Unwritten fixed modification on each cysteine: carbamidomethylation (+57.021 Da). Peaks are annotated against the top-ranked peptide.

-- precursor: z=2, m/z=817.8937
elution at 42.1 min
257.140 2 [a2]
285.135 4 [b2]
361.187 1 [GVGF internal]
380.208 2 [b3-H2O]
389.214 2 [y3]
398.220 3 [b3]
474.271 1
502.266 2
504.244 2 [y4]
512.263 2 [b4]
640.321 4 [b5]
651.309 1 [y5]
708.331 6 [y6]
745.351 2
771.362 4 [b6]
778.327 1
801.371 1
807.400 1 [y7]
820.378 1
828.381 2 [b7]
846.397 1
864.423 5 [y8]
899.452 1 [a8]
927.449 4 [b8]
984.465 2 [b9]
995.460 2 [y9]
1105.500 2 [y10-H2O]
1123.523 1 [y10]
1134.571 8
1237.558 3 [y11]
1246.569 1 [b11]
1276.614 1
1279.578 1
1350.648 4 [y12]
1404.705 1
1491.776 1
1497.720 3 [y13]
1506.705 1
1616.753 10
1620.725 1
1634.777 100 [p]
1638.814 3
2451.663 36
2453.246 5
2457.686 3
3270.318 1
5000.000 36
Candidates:
#1 HFINQMGVGFDNQK - 0.99
Formula: C72H107N21O21S | Matched intensity: 58% | Cleavages seen: 11 of 13 | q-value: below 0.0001 | Observed mass: 1633.773 Da

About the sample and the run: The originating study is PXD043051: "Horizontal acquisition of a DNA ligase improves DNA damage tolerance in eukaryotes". Origin (species): Adineta vaga. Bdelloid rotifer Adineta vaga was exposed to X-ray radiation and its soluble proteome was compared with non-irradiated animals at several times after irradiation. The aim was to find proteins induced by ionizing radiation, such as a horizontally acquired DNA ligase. Sample details: material: whole animal soluble protein extract. Protease for the digest: trypsin. Instrument of acquisition: timsTOF Pro.